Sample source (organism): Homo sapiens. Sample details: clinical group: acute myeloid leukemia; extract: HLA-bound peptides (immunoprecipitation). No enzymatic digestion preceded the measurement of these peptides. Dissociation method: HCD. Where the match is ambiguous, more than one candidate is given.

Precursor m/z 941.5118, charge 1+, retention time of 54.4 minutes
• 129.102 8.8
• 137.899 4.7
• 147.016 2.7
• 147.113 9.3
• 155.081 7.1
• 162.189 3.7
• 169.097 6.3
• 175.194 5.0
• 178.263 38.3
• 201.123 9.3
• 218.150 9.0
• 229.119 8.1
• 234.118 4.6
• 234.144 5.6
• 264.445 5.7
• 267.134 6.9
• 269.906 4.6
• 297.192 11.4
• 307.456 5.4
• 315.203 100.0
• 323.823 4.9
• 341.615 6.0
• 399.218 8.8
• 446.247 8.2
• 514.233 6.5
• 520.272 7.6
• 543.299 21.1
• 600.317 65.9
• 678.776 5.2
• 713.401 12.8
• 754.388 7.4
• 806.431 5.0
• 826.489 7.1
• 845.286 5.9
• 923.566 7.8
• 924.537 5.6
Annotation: y1 (147.113), y2 (218.150), y3 (315.203), y4 (446.247), y5 (543.299), y6 (600.317), y7 (713.401), y8 (826.489), b2 (229.119), b4 (399.218), y1-H2O (129.102), y3-H2O (297.192), a2 (201.123), internal-GP (155.081), internal-PA (169.097)
Assignment: DIIGPMPAK, very strong
Modified residues: none | Elemental formula: C42H72N10O12S | Precursor mass error: -0.7 ppm | Protein: GPALPP motifs-containing protein 1 (GPALPP1, Q8IXQ4) | Location: 145-153 | Species: Homo sapiens | Neutral mass: 940.505 Da